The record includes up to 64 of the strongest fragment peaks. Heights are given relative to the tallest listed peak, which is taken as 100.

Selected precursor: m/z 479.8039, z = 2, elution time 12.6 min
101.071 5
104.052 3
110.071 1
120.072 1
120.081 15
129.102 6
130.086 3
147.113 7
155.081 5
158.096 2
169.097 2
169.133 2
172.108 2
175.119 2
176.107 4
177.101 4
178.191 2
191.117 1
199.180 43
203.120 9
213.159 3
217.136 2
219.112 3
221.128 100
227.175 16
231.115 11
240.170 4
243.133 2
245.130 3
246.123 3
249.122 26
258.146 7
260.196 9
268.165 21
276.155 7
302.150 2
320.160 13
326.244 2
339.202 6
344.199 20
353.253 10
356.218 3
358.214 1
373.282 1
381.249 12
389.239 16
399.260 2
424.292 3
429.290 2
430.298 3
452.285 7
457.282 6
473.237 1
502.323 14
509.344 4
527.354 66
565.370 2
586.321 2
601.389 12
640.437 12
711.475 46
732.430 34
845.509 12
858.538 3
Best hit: LLMVILEK
Confidence: confident
Modified residues: none | Chemical formula: C45H83N9O11S | Error: -0.0 ppm | Intensity explained: 32% | Backbone bonds with an ion: 7 of 7 | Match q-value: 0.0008 | Observed mass: 957.593 Da
Fragment matches:
147.113: y1
276.155: y2
389.239: y3
502.323: y4
601.389: y5
732.430: y6
845.509: y7
227.175: b2
358.214: b3
457.282: b4
129.102: y1-18
130.086: y1-17
258.146: y2-18
199.180: a2
429.290: a4
326.244: int. VIL
344.199: int. LMV
356.218: int. ILE
104.052: imm. M

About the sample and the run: Protease used: trypsin. Acquisition instrument: Orbitrap Fusion Lumos.